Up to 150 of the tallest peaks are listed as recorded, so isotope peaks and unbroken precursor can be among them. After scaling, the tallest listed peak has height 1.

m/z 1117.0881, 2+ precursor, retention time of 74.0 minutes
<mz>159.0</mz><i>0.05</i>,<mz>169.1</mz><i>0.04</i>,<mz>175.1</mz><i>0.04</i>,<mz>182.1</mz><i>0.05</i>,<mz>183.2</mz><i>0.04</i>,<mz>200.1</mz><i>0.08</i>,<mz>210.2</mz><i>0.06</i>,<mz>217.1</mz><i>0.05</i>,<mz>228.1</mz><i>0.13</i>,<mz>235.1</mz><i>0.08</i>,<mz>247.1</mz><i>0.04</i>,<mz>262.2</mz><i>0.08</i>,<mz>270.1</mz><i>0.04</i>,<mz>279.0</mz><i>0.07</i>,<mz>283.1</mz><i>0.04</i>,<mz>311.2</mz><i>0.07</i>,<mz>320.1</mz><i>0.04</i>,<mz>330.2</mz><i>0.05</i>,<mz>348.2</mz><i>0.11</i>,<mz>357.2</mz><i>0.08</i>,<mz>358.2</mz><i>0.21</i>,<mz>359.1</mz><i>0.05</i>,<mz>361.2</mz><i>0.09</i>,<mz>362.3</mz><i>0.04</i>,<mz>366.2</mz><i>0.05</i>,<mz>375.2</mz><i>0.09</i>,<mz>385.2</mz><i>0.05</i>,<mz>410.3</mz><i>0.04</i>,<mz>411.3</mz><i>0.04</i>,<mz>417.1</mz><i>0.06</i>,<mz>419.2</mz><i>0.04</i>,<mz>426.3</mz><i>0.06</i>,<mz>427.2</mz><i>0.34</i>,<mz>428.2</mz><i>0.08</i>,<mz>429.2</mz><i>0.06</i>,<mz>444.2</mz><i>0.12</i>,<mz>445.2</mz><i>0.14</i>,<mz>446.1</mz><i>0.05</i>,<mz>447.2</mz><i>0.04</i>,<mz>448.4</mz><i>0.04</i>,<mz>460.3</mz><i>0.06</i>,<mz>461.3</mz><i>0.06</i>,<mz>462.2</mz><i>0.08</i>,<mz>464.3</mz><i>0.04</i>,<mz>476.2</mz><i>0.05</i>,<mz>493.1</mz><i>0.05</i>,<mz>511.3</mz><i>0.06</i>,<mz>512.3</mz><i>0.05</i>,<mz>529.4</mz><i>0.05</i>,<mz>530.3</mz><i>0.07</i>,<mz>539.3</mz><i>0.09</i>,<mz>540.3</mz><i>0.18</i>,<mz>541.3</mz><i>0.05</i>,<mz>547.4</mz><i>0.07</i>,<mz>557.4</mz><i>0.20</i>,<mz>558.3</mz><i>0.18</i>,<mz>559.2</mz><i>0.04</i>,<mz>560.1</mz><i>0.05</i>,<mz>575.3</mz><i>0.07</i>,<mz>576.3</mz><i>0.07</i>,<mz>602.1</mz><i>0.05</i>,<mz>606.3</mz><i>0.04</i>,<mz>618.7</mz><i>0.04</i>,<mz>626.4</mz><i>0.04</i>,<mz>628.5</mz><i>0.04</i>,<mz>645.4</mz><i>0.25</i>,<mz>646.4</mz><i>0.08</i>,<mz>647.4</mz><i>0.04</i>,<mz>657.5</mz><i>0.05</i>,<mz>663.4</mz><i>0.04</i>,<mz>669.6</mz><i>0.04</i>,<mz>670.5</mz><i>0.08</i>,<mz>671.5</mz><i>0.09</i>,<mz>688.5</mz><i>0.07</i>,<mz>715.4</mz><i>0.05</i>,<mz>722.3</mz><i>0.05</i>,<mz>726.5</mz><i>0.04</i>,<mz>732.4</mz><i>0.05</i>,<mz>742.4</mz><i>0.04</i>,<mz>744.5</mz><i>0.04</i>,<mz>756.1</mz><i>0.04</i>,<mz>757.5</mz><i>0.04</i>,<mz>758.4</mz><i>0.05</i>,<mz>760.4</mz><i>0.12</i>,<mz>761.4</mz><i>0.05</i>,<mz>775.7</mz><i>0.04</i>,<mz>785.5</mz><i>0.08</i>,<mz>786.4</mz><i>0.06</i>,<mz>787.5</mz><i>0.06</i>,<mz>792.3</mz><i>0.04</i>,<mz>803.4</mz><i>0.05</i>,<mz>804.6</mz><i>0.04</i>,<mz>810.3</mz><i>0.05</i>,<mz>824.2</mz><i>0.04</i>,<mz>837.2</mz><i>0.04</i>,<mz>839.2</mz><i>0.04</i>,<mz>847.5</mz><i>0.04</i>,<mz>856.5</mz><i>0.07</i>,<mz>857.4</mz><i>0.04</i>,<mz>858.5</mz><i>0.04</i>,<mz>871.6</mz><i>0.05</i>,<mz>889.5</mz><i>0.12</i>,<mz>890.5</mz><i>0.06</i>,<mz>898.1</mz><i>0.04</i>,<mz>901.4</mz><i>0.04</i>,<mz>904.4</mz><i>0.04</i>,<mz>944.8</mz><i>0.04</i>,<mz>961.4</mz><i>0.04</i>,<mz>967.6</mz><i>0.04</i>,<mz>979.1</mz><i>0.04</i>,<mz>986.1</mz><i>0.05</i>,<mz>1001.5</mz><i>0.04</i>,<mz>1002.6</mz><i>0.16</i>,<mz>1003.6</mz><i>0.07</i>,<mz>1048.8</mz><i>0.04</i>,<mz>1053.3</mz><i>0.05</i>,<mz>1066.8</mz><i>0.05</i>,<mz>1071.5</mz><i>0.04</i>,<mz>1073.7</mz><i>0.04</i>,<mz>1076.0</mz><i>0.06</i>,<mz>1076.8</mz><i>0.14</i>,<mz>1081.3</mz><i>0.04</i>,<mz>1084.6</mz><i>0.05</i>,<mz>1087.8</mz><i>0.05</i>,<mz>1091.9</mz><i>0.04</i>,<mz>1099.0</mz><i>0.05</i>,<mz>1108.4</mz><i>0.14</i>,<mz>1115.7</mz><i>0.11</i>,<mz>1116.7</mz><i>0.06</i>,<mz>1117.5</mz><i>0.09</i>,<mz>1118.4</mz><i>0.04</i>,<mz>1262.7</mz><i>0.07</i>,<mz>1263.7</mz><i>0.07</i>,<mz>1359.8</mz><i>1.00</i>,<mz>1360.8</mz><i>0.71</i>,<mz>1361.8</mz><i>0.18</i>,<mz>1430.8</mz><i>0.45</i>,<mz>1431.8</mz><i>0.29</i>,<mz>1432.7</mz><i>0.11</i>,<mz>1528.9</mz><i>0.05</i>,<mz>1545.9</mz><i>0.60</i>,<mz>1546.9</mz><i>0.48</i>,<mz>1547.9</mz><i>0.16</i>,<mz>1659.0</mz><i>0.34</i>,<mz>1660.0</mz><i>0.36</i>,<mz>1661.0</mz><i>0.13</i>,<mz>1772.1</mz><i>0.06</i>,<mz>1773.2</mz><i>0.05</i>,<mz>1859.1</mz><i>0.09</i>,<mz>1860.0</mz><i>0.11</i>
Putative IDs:
1. QVM(ox)SLIDAPFLLEDNAVVSR	high
Modifications: oxidation on M3 | Formula: C98H161N25O32S | Precursor mass error: +7.0 ppm | Matched intensity: 56% | Bond coverage: 16 of 19 | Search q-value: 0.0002 | From protein: Alanine aminotransferase, putative (TB927.1.3950, Q4GYI2) | Location: 147-166
Annotated peaks: 175.1 (y1), 200.1 (a2), 210.2 (b2-H2O), 228.1 (b2), 262.2 (y2), 357.2 (b3-H2O), 358.2 (b3-NH3), 359.1 (b3-NH3 isotope), 361.2 (y3), 375.2 (b3), 444.2 (b4-H2O), 445.2 (b4-NH3), 446.1 (b4-NH3 isotope), 460.3 (y4), 462.2 (b4), 547.4 (a5), 557.4 (b5-H2O), 575.3 (b5), 628.5 (y6-NH3), 645.4 (y6), 646.4 (y6 isotope), 670.5 (b6-H2O), 671.5 (b6-NH3), 688.5 (b6), 760.4 (y7), 761.4 (y7 isotope), 785.5 (b7-H2O), 856.5 (b8-H2O), 889.5 (y8), 890.5 (y8 isotope), 1002.6 (y9), 1108.4 (prec-H2O++), 1262.7 (y11), 1263.7 (y11 isotope), 1359.8 (y12), 1360.8 (y12 isotope), 1430.8 (y13), 1431.8 (y13 isotope), 1528.9 (y14-NH3), 1545.9 (y14), 1546.9 (y14 isotope), 1659.0 (y15), 1660.0 (y15 isotope), 1772.1 (y16), 1773.2 (y16 isotope), 1859.1 (y17), 1860.0 (y17 isotope)

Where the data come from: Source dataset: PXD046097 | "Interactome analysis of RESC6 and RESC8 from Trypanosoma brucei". Species: Trypanosoma brucei. The study asks how the organizer protein RESC14 shapes protein interactions within the RNA editing substrate binding complex in Trypanosoma brucei mitochondria. RESC6 and RESC8 were TurboID-tagged in a RESC14 RNAi background, biotinylated mitochondrial proteins were pulled down with streptavidin, and the parental 29-13 cells served as the negative control. Experimental condition: strain: procyclic form 29-13; material: mitochondrial extract; extract: streptavidin pulldown of biotinylated proteins; genotype: RESC6-TurboID, RESC14 RNAi. enzyme=trypsin. Note that the data were acquired on Orbitrap Fusion Lumos with HCD fragmentation. Expect fragment mass errors of up to 0.5 m/z.